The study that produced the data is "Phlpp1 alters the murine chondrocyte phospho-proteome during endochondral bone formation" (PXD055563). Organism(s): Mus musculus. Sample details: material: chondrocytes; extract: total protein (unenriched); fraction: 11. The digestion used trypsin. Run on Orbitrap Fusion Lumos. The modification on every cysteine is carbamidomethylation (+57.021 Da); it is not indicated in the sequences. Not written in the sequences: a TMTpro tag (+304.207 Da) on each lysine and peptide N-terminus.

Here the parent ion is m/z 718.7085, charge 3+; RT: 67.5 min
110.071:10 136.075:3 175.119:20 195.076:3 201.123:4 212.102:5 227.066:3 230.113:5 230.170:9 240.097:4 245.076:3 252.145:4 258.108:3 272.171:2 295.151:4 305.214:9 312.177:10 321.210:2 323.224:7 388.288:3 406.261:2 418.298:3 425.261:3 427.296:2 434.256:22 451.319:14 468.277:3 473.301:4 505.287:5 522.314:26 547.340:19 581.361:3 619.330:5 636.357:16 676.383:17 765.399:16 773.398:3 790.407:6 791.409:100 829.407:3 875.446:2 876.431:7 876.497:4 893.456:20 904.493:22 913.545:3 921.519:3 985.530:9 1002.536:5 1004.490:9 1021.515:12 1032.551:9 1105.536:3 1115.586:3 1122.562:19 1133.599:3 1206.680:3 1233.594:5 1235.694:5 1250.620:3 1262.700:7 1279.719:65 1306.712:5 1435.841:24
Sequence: ELEDLQTQQENPLHR
How sure: secure
Elemental formula: C85[13C]7H149N25[15N]2O32
Monoisotopic mass: 2153.1038 Da
Intensity explained: 68%
Cleavages seen: 14 of 14
Source protein: Selenoprotein N (Selenon, D3Z2R5)
Residues: 461-475
Ions assigned: 175.12 (y1), 312.18 (y2), 425.26 (y3), 522.31 (y4), 636.36 (y5), 765.40 (y6), 893.46 (y7), 1021.52 (y8), 1122.56 (y9), 1250.62 (y10), 434.26 (b1), 547.34 (b2), 676.38 (b3), 791.41 (b4), 904.49 (b5), 1032.55 (b6), 1133.60 (b7), 295.15 (y2-NH3), 505.29 (y4-NH3), 619.33 (y5-NH3), 875.45 (y7-H2O), 876.43 (y7-NH3), 1004.49 (y8-NH3), 1105.54 (y9-NH3), 1233.59 (y10-NH3), 773.40 (b4-H2O), 1115.59 (b7-H2O), 406.26 (a1), 876.50 (a5), 212.10 (internal-NP), 227.07 (internal-ED-H2O), 230.11 (internal-QT), 240.10 (internal-QE-H2O), 245.08 (internal-ED), 258.11 (internal-QE), 110.07 (imm. H), 305.21 (intact tag)